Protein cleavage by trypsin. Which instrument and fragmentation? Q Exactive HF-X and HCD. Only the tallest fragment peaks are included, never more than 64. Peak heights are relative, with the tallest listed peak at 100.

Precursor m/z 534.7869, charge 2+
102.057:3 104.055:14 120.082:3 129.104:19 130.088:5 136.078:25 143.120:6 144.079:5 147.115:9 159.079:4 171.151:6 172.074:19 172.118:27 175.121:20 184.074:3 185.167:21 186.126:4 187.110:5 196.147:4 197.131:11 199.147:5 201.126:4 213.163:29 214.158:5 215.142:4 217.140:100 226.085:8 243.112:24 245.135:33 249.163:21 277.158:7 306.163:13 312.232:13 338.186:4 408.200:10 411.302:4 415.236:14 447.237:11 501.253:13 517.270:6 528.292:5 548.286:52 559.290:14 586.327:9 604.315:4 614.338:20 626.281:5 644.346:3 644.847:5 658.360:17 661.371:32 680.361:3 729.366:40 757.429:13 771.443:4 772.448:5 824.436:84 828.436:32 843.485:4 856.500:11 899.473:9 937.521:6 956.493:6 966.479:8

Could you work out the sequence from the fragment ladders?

For precursor m/z 534.7869 and charge 2+: neutral mass 1067.559 Da.

y series, C-terminal residue first, counted from water plus a proton (19.018):
y1 175.121: +156.103 = R
y ion 447.237: +272.116 = a stretch of undetermined residues
y ion 548.286: +101.049 = T
y ion 661.371: +113.085 = L/I
y ion 824.436: +163.065 = Y
y ion 937.521: +113.085 = L/I
Remaining mass between the last y ion and MH+: 131.05 = M

Beginning at a proton (1.007), read the b ions from the N-terminus:
b2 245.135: +244.128 = a gap consistent with F + P, or L/I + M
b3 408.200: +163.065 = Y

So far the sequence reads MLYLT(272.116 Da)R, with masses in place of the unread parts. Any L could be I.

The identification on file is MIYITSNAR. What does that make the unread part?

272.116 Da is SNA, whose residues add up to 272.112.
Total: 1067.543 Da calculated, 1067.559 Da from the precursor.

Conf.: 0.99
Interpreted peaks: 104.055 imm M, 136.078 imm Y, 175.121 y1, 197.131 int IT-H2O, 215.142 int IT, 217.140 a2, 245.135 b2, 249.163 int IY-CO, 277.158 int IY, 408.200 b3, 447.237 y4, 548.286 y5, 644.346 y6-NH3, 661.371 y6, 824.436 y7, 937.521 y8
Apparently also in the isolation window: VLVVVGSPGNK (2+), giving 147.115 y1, 213.163 b2, 312.232 b3, 411.302 b4, 415.236 y4, 559.290 y6, 658.360 y7, 757.429 y8, 856.500 y9